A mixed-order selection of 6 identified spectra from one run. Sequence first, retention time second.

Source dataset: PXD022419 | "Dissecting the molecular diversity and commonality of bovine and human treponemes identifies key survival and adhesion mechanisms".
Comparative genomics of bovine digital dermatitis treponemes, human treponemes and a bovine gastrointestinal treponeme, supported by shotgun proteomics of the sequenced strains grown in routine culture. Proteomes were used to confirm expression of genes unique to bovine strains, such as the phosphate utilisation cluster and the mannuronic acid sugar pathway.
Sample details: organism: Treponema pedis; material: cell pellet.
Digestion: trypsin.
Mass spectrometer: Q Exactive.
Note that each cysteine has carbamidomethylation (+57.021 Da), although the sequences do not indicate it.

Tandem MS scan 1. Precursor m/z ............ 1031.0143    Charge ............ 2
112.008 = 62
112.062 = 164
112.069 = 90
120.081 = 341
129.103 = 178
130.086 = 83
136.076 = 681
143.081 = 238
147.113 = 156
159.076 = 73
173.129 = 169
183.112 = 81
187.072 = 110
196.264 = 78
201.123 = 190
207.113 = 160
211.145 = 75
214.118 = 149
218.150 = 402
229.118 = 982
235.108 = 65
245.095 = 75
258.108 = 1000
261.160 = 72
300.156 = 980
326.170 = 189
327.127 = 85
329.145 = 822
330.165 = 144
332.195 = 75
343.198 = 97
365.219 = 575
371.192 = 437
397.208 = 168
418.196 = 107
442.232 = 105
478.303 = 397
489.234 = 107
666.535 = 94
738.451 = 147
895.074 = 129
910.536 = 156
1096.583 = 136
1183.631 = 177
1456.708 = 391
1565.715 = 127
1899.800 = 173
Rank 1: LDAAAYGTDSGETAFLIFAK - 99%
Peak assignments: 120.081 [imm. F] | 129.103 [y1-H2O] | 130.086 [y1-NH3] | 136.076 [imm. Y] | 143.081 [internal-AA] | 147.113 [y1] | 159.076 [internal-GT] | 187.072 [internal-DA] | 201.123 [a2] | 207.113 [internal-AY-CO] | 214.118 [internal-AAA] | 218.150 [y2] | 229.118 [b2] | 235.108 [internal-AY] | 258.108 [internal-DAA] | 261.160 [internal-FL] | 300.156 [b3] | 329.145 [internal-DAAA] | 332.195 [internal-AFL] | 343.198 [a4] | 365.219 [y3] | 371.192 [b4] | 442.232 [b5] | 478.303 [y4] | 738.451 [y6] | 910.536 [y8] | 1183.631 [y11] | 1565.715 [b16-H2O]
Elution time: 67.4 minutes

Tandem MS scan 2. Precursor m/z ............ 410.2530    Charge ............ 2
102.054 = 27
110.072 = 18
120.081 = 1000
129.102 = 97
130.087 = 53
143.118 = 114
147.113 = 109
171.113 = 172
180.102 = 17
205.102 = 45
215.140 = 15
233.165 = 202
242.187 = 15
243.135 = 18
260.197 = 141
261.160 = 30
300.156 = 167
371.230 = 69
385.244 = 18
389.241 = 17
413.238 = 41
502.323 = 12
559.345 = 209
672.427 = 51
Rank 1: FLGLELK - 99%
Peak assignments: 102.054 [imm. E] | 120.081 [imm. F] | 129.102 [y1-H2O] | 130.087 [y1-NH3] | 143.118 [internal-LG-CO] | 147.113 [y1] | 171.113 [internal-LG] | 215.140 [internal-LE-CO] | 233.165 [a2] | 242.187 [y2-H2O] | 243.135 [internal-LE] | 260.197 [y2] | 261.160 [b2] | 300.156 [internal-GLE] | 371.230 [y3-H2O] | 389.241 [y3] | 413.238 [internal-LGLE] | 502.323 [y4] | 559.345 [y5] | 672.427 [y6]
Elution time: 51.7 minutes

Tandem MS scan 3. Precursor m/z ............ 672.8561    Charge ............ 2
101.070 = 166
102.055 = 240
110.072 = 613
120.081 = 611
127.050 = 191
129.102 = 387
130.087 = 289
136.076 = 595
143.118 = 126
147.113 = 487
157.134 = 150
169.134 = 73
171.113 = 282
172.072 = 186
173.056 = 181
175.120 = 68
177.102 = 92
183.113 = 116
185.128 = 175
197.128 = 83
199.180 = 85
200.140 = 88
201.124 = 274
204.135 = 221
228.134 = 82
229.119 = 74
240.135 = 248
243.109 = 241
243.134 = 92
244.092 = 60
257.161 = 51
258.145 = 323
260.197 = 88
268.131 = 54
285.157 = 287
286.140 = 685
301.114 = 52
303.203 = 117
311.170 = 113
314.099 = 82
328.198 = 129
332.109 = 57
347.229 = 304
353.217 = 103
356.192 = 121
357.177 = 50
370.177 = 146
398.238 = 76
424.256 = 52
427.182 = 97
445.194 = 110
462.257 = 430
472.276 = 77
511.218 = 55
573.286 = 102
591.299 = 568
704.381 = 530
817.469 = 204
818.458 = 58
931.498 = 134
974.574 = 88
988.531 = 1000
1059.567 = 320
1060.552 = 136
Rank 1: GDLAGNLIEDSLK - 99%
Peak assignments: 102.055 [imm. E] | 129.102 [y1-H2O] | 130.087 [y1-NH3] | 147.113 [y1] | 157.134 [internal-LA-CO] | 172.072 [internal-GN] | 173.056 [b2] | 183.113 [internal-SL-H2O] | 185.128 [internal-LA] | 200.140 [internal-NL-CO] | 201.124 [internal-SL] | 228.134 [internal-NL] | 229.119 [internal-DL] | 243.109 [internal-AGN] | 243.134 [internal-IE] | 258.145 [a3] | 260.197 [y2] | 268.131 [b3-H2O] | 285.157 [internal-GNL] | 286.140 [b3] | 314.099 [internal-EDS-H2O] | 332.109 [internal-EDS] | 347.229 [y3] | 356.192 [internal-LAGN] | 357.177 [b4] | 398.238 [internal-GNLI] | 445.194 [internal-IEDS] | 462.257 [y4] | 511.218 [b6-NH3] | 573.286 [y5-H2O] | 591.299 [y5] | 704.381 [y6] | 817.469 [y7] | 988.531 [y9] | 1059.567 [y10]
Elution time: 54.3 minutes

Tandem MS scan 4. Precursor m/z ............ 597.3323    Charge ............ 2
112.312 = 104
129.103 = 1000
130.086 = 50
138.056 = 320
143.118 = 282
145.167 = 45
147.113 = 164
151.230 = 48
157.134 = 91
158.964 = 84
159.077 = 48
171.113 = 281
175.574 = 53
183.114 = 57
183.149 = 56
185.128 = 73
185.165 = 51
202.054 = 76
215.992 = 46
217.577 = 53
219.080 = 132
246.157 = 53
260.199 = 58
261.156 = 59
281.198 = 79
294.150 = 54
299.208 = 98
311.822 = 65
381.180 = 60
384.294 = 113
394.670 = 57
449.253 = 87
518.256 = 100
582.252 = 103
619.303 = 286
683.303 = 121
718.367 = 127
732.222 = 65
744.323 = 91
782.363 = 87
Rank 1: KAVIVTGGSSM(ox)K - 99%
Peak assignments: 129.103 [y1-H2O] | 130.086 [y1-NH3] | 147.113 [y1] | 183.114 [b2-NH3] | 281.198 [b3-H2O] | 294.150 [y2] | 299.208 [b3] | 381.180 [y3] | 518.256 [y6-CH4SO] | 582.252 [y6] | 619.303 [y7-CH4SO] | 683.303 [y7] | 718.367 [y8-CH4SO] | 782.363 [y8]
Elution time: 22.0 minutes

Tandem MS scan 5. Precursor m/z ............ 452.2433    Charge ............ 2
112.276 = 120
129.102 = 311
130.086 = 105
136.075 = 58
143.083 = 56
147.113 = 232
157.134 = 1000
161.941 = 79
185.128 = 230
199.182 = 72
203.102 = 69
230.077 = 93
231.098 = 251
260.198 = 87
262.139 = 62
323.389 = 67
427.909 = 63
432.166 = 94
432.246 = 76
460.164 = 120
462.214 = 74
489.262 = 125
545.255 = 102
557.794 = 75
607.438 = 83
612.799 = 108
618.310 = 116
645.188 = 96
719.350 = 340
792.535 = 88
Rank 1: ALTEDNIK - 99%
Peak assignments: 129.102 [y1-H2O] | 130.086 [y1-NH3] | 147.113 [y1] | 157.134 [a2] | 185.128 [b2] | 203.102 [internal-TE-CO] | 230.077 [internal-DN] | 231.098 [internal-TE] | 260.198 [y2] | 460.164 [internal-TEDN] | 489.262 [y4] | 618.310 [y5] | 719.350 [y6]
Elution time: 23.0 minutes

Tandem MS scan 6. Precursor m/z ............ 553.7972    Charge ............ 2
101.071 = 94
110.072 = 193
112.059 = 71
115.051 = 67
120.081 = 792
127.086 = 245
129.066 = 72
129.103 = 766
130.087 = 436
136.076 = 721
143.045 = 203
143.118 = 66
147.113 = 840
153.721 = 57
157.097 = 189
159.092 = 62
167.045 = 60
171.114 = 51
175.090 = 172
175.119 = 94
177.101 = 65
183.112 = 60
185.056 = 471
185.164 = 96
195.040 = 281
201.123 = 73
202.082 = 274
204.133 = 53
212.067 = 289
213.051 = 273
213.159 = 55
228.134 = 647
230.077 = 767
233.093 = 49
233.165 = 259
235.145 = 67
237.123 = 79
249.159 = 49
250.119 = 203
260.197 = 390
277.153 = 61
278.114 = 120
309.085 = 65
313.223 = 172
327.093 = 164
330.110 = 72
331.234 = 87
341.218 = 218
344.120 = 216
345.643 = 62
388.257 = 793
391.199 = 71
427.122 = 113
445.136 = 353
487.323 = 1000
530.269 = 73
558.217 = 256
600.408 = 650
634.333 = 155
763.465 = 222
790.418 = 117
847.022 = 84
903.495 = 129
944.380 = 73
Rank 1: DNNYIVGALK - 99%
Peak assignments: 101.071 [internal-GA-CO] | 129.066 [internal-GA] | 129.103 [y1-H2O] | 130.087 [y1-NH3] | 136.076 [imm. Y] | 147.113 [y1] | 157.097 [internal-VG] | 185.164 [internal-IV-CO] | 202.082 [a2] | 212.067 [b2-H2O] | 213.051 [b2-NH3] | 213.159 [internal-IV] | 228.134 [internal-VGA] | 230.077 [b2] | 249.159 [internal-YI-CO] | 250.119 [internal-NY-CO] | 260.197 [y2] | 277.153 [internal-YI] | 278.114 [internal-NY] | 313.223 [y3-H2O] | 327.093 [b3-NH3] | 331.234 [y3] | 341.218 [internal-IVGA] | 344.120 [b3] | 388.257 [y4] | 391.199 [internal-NYI] | 487.323 [y5] | 600.408 [y6] | 763.465 [y7]
Elution time: 44.3 minutes